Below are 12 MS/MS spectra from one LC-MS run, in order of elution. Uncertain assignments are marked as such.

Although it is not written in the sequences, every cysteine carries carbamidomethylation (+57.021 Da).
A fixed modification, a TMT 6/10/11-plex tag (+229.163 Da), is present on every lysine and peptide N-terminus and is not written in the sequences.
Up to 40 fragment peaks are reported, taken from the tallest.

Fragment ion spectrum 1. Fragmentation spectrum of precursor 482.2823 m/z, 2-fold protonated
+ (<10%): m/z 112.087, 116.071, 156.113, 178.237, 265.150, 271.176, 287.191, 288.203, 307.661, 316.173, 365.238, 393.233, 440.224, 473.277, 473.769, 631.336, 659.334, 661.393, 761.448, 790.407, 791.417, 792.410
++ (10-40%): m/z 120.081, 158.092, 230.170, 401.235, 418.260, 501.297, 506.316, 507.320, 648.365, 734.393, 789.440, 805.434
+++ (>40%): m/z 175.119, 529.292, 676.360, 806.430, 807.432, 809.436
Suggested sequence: no confident match

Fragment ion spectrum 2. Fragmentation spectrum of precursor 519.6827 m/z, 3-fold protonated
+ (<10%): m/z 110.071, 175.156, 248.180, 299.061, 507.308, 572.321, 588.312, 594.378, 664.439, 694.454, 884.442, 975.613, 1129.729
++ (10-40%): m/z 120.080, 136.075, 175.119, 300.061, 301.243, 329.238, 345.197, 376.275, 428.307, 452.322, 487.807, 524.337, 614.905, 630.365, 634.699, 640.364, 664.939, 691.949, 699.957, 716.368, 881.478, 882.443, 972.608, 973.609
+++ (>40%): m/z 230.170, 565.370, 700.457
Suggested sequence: VVPEGIKK, 0.95
Ion assignments: 376.275 (y1) | 452.322 (y4^2) | 1129.729 (y6) | 565.370 (y6^2) | 614.905 (y7^2) | 329.238 (b1) | 428.307 (b2) | 301.243 (a1) | 230.170 (cleaved tag)

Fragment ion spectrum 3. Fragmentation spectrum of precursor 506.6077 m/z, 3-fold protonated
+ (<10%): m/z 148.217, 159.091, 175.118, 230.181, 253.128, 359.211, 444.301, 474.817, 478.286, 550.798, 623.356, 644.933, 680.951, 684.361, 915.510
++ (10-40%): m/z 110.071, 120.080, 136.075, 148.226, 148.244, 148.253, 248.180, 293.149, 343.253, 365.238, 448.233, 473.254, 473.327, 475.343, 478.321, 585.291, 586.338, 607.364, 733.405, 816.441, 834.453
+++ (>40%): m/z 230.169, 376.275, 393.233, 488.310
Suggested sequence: QDLFTVHMAAR, 0.99
Ion assignments: 175.118 (y1) | 448.233 (y4) | 585.291 (y5) | 293.149 (y5^2) | 684.361 (y6) | 473.254 (b2) | 586.338 (b3) | 733.405 (b4) | 834.453 (b5) | 816.441 (b5-18) | 915.510 (b6-18) | 110.071 (imm. H) | 120.080 (imm. F) | 230.169 (cleaved tag)

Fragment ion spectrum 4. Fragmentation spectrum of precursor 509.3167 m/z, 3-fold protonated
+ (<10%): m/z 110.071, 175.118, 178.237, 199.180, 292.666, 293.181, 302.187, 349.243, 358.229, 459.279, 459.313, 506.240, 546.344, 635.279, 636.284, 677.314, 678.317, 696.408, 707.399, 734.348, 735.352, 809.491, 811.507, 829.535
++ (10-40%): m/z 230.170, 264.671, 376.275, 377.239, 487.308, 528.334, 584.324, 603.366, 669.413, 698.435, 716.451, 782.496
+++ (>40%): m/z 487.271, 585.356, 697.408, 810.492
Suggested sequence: no reliable match

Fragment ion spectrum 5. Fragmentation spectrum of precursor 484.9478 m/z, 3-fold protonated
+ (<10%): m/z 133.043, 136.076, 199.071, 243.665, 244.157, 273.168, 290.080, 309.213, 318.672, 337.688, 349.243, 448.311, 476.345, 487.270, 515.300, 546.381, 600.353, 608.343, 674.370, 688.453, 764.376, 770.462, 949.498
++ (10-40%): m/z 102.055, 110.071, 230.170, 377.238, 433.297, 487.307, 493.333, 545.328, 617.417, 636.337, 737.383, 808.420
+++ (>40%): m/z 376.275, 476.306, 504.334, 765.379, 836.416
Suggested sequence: SWFADLAGK, 0.35; else SWFDALAGK, 0.05
Ion assignments for the leading candidate: 376.275 (y1) | 433.297 (y2) | 504.334 (y3) | 617.417 (y4) | 309.213 (y4^2) | 836.416 (b5) | 949.498 (b6) | 487.307 (y3-17) | 244.157 (y3-17^2) | 808.420 (a5) | 230.170 (cleaved tag)

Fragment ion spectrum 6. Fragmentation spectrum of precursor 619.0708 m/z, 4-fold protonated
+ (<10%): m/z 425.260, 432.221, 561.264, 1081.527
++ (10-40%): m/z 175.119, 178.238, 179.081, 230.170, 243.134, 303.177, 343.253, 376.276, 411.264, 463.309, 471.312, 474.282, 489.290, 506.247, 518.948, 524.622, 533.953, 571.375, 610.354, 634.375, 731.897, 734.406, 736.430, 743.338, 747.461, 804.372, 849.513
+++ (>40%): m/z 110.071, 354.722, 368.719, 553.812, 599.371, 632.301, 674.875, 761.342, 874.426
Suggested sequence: LQQHIQELENHLEAEEGAR, 0.99
Ion assignments: 175.119 (y1) | 303.177 (y3) | 432.221 (y4) | 561.264 (y5) | 632.301 (y6) | 761.342 (y7) | 874.426 (y8) | 506.247 (y9^2) | 343.253 (b1) | 471.312 (b2) | 599.371 (b3) | 736.430 (b4) | 368.719 (b4^2) | 849.513 (b5) | 425.260 (b5^2) | 489.290 (b6^2) | 553.812 (b7^2) | 610.354 (b8^2) | 674.875 (b9^2) | 731.897 (b10^2) | 533.953 (b11^3) | 743.338 (y7-18) | 804.372 (y14-17^2) | 571.375 (a3) | 243.134 (EL internal) | 110.071 (imm. H) | 230.170 (cleaved tag)

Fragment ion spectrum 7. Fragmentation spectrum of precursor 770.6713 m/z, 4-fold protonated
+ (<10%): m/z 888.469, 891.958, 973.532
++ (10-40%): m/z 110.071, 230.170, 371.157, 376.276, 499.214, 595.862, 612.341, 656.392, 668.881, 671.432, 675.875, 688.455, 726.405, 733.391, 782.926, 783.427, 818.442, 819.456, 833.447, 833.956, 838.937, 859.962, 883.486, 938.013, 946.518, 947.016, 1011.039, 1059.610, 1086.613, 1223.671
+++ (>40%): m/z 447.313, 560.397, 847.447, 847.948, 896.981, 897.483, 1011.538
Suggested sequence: none found
Part of the spectrum fits: VQAQYPGIHINNEVVEPSGEQIAK (4+, m/z 770.42): 376.276 (y1) | 447.313 (y2) | 560.397 (y3) | 656.392 (b4) | 688.455 (y4) | 819.456 (b5) | 973.532 (b7) | 1086.613 (b8) | 1223.671 (b9)

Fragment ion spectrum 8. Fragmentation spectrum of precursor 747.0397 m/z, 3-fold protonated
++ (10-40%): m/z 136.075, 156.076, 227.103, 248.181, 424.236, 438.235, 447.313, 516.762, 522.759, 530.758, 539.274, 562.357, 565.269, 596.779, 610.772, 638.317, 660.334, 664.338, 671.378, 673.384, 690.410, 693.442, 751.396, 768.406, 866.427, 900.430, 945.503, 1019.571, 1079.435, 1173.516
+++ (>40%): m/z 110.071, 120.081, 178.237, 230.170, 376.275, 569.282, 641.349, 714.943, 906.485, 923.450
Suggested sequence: not identified

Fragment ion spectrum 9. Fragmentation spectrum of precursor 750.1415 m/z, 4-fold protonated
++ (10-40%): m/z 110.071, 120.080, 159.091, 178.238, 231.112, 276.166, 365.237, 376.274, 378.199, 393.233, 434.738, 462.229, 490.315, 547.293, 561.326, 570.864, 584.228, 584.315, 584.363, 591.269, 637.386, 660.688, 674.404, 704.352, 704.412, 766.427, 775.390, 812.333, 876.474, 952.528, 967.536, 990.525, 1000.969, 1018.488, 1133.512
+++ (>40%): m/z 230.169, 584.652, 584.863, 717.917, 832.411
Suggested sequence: YPALHKPENQDIDWGALEGETR, 0.99
Ion assignments: 276.166 (y2) | 462.229 (y4) | 591.269 (y5) | 704.352 (y6) | 775.390 (y7) | 832.411 (y8) | 1018.488 (y9) | 1133.512 (y10) | 393.233 (b1) | 561.326 (b3) | 674.404 (b4) | 584.863 (b6^2) | 876.474 (b11^2) | 584.652 (b11^3) | 990.525 (b13^2) | 660.688 (b13^3) | 365.237 (a1) | 584.228 (PENQD internal) | 110.071 (imm. H) | 159.091 (imm. W) | 230.169 (cleaved tag)

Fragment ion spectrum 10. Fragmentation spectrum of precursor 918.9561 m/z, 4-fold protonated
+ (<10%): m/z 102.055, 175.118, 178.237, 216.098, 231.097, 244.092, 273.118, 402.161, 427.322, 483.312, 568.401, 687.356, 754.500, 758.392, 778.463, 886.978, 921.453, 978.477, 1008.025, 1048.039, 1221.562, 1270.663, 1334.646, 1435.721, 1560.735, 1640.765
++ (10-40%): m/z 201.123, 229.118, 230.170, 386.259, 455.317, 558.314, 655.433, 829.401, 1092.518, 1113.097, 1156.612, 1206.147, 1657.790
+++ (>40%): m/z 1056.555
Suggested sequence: no peptide assigned

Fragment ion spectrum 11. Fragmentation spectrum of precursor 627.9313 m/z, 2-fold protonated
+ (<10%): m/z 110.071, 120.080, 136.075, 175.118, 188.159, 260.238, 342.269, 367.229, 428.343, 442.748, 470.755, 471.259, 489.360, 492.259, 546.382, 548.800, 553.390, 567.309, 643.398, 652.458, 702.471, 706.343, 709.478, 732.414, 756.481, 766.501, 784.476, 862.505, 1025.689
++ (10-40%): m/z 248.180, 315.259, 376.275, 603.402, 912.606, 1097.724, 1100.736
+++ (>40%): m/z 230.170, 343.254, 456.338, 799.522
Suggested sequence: ILPVGGIK, 0.95
Ion assignments: 376.275 (y1) | 489.360 (y2) | 546.382 (y3) | 603.402 (y4) | 702.471 (y5) | 799.522 (y6) | 912.606 (y7) | 343.254 (b1) | 456.338 (b2) | 553.390 (b3) | 652.458 (b4) | 709.478 (b5) | 766.501 (b6) | 315.259 (a1) | 428.343 (a2) | 230.170 (cleaved tag)

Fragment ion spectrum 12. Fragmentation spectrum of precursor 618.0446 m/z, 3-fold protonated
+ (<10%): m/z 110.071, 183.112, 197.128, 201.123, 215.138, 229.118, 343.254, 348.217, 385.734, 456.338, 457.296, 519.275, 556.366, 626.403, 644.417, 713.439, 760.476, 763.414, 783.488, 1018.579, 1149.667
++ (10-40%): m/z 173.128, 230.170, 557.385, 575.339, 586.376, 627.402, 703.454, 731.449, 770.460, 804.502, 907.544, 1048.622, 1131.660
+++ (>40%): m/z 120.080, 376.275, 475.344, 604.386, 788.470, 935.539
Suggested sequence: LLTSSGFITVEVK, 0.99
Ion assignments: 376.275 (y1) | 475.344 (y2) | 604.386 (y3) | 703.454 (y4) | 804.502 (y5) | 343.254 (b1) | 456.338 (b2) | 557.385 (b3) | 644.417 (b4) | 731.449 (b5) | 788.470 (b6) | 935.539 (b7) | 1048.622 (b8) | 1149.667 (b9) | 586.376 (y3-18) | 626.403 (b4-18) | 713.439 (b5-18) | 770.460 (b6-18) | 1131.660 (b9-18) | 760.476 (a6) | 907.544 (a7) | 173.128 (TV-28 internal) | 183.112 (TV-18 internal) | 197.128 (LT-18 internal) | 201.123 (TV internal) | 215.138 (LT internal) | 229.118 (VE internal) | 120.080 (imm. F) | 230.170 (cleaved tag)

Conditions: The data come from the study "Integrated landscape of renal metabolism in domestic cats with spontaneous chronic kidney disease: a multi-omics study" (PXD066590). Sampled organism(s): Felis catus. Sample details: material: kidney medulla. Peptides were produced with trypsin as the protease. Which instrument? Orbitrap Fusion Lumos.